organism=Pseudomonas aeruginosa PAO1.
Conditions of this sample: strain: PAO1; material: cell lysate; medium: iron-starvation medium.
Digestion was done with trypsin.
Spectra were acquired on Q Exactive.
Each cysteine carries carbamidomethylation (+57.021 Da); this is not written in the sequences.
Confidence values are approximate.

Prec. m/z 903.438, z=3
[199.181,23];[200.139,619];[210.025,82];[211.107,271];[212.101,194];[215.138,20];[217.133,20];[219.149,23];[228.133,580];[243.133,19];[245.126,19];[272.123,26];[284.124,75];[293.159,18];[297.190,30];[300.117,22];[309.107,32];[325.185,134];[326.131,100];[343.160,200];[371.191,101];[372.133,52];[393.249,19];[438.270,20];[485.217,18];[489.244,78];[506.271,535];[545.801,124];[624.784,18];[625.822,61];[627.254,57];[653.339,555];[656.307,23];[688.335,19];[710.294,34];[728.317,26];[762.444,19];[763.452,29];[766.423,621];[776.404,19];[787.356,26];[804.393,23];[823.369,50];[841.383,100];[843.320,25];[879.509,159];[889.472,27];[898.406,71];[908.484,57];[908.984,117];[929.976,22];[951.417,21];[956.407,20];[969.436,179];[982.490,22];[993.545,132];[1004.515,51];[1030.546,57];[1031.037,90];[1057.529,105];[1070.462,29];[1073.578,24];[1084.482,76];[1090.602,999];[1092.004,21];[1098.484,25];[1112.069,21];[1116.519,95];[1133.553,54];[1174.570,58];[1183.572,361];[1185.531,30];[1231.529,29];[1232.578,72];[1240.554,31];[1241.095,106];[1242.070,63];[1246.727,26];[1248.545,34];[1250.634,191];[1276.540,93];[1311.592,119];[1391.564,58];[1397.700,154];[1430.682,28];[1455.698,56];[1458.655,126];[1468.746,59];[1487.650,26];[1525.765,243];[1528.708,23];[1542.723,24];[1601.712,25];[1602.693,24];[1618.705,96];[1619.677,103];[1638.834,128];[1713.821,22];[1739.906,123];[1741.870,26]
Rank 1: NLDPSSMSHTLGAFCPNILFPYAR 0.99
Modified residues: only the fixed ones; Chemical formula: C121H182N32O35S2; Intensity explained: 75%; Backbone bonds with an ion: 15 of 23; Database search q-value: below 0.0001; Order taken from the database: N1-L2, P4-M7, S8-H9, P21-R24
Fragment assignments: 200.139 a2; 211.107 b2-17; 212.101 internal PN; 215.138 internal TL; 228.133 b2; 245.126 y4-17^2+; 272.123 internal PSS; 300.117 internal DPS; 325.185 internal PNI; 326.131 b3-17; 343.160 b3; 372.133 internal CPN; 438.270 internal PNIL; 485.217 b9^2+; 489.244 y4-17; 506.271 y4; 545.801 y9^2+; 625.822 y10^2+; 627.254 internal PSSMSH; 653.339 y5; 656.307 b13^2+; 766.423 y6; 879.509 y7; 929.976 y16-18^2+; 951.417 b9-18; 982.490 y17^2+; 993.545 y8; 1070.462 b10; 1073.578 y9-17; 1090.602 y9; 1174.570 y21-18^2+; 1183.572 y21^2+; 1232.578 y22-17^2+; 1240.554 b12; 1241.095 y22^2+; 1250.634 y10; 1311.592 b13; 1397.700 y11; 1458.655 b14; 1468.746 y12; 1525.765 y13; 1618.705 b15; 1638.834 y14; 1739.906 y15